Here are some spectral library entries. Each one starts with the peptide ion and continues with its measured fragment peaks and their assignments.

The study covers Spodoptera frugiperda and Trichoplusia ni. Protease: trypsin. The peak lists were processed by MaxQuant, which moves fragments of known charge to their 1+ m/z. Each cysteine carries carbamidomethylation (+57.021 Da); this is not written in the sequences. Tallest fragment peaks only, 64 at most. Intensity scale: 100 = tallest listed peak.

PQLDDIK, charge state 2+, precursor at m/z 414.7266
(110.072,11) (115.087,8) (120.081,9)
(129.066,3) (129.102,100) [y(1)-H2O] (130.086,19) [y(1)-NH3]
(133.043,3) (136.076,17) (143.118,3)
(147.113,31) [y(1)] (156.077,3) (157.134,2)
(158.092,2) (166.061,2) (169.133,2)
(175.119,10) (183.149,2) (187.108,3)
(187.144,3) (195.113,3) (197.128,13)
(197.165,11) (198.123,4) [a(2)] (201.123,2)
(203.119,3) (209.104,2) (215.139,6)
(224.176,5) (225.124,4) (225.159,3)
(226.119,16) [b(2)] (232.140,5) (242.186,5) [y(2)-H2O]
(251.150,3) (260.197,17) [y(2)] (267.115,4)
(276.169,5) (294.181,33) (307.144,5)
(339.203,2) [b(3)] (344.149,7) (344.196,2)
(345.225,6) (359.205,2) (441.250,9)
(454.192,2) (455.175,2) (459.257,17)
(472.201,2) (490.304,16) (530.284,4)
(534.271,3) (552.230,3) [b(5)-NH3] (569.254,5) [b(5)]
(569.344,5) (571.282,3) (587.357,52)
(603.334,4) [y(5)] (663.287,3) (691.324,2)
(700.443,3) (714.368,3) [y(6)-NH3] (731.394,2) [y(6)]
(764.376,2)
Posterior probability: 0.95